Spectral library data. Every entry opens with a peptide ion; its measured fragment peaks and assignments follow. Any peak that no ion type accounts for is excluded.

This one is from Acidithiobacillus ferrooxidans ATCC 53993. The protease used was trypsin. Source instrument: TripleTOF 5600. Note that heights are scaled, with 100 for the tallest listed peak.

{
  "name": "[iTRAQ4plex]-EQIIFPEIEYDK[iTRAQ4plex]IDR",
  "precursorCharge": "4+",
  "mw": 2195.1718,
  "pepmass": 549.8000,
  "mass": [120.080, 145.108, 175.119, 199.106, 227.103, 246.158, 274.153, 340.187, 358.293, 374.211, 386.289, 388.233, 402.209, 487.302, 515.292, 600.386, 628.377, 658.391, 675.429, 680.339, 773.427, 775.450, 790.462, 953.514, 1064.547, 1082.562, 1195.640, 1306.670, 1324.675, 1421.732],
  "abundance": [39, 8, 16, 15, 20, 11, 28, 5, 3, 10, 4, 5, 100, 24, 89, 5, 27, 4, 19, 5, 4, 5, 8, 6, 7, 20, 10, 6, 8, 10],
  "annotation": ["imm. F", "whole tag", "y1", "PE-CO internal", "PE internal", "a1", "b1", "PEI internal", "K[iTRAQ4plex]I-CO internal", "a2", "K[iTRAQ4plex]I internal", "DK[iTRAQ4plex] internal", "b2", "a3", "b3", "a4", "b4", "y4-NH3", "y4", "EYDK[iTRAQ4plex] internal", "y5-NH3", "b5", "y5", "y6", "y7-H2O", "y7", "y8", "y9-H2O", "y9", "y10"]
}
How sure: near certain

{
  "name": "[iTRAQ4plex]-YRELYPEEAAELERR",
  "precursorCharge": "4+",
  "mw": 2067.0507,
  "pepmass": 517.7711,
  "mass": [102.055, 112.087, 136.075, 145.110, 175.120, 201.086, 308.178, 314.189, 331.224, 356.146, 427.182, 443.235, 447.250, 464.272, 548.290, 556.320, 562.297, 565.316, 573.347, 576.290, 593.315, 678.408, 685.356, 689.371, 706.400, 756.401, 773.413, 827.435, 841.469, 852.445, 869.465, 956.479, 966.502, 973.511, 1085.536, 1095.557, 1102.538, 1199.604, 1224.584, 1295.630],
  "abundance": [19, 12, 60, 14, 37, 14, 14, 20, 14, 29, 13, 26, 30, 45, 47, 33, 13, 100, 12, 69, 92, 72, 24, 34, 67, 28, 11, 24, 95, 11, 92, 16, 12, 16, 18, 18, 23, 40, 24, 12],
  "annotation": ["imm. E", "imm. R-NH3", "imm. Y", "whole tag", "y1", "EA internal", "b1", "y2-NH3", "y2", "PEE internal", "PEEA internal", "y3-NH3", "b2-NH3", "b2", "b7 2+", "y4-NH3", "RELY internal", "a3", "y4", "b3-NH3", "b3", "a4", "y5-NH3", "b4-NH3", "b4", "y6-NH3", "y6", "y7-NH3", "a5", "b5-NH3", "b5", "y8-NH3", "b6", "y8", "y9-NH3", "b7", "y9", "y10", "b8", "b9"]
}
How sure: near certain

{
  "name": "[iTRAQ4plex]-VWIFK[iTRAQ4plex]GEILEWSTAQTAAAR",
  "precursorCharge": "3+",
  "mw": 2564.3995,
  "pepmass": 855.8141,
  "mass": [145.108, 430.253, 617.349, 671.336, 688.370, 789.423, 845.469, 876.468, 938.495, 1062.534, 1131.640, 1161.612, 1191.596, 1304.683, 1603.812],
  "abundance": [99, 59, 60, 49, 56, 73, 46, 97, 45, 100, 36, 36, 45, 75, 43],
  "annotation": ["whole tag", "b2", "y6", "y7-NH3", "y7", "y8", "b11 2+", "y9", "y16 2+", "y10", "b7-NH3", "y19 2+", "y11", "y12", "y15"]
}
How sure: near certain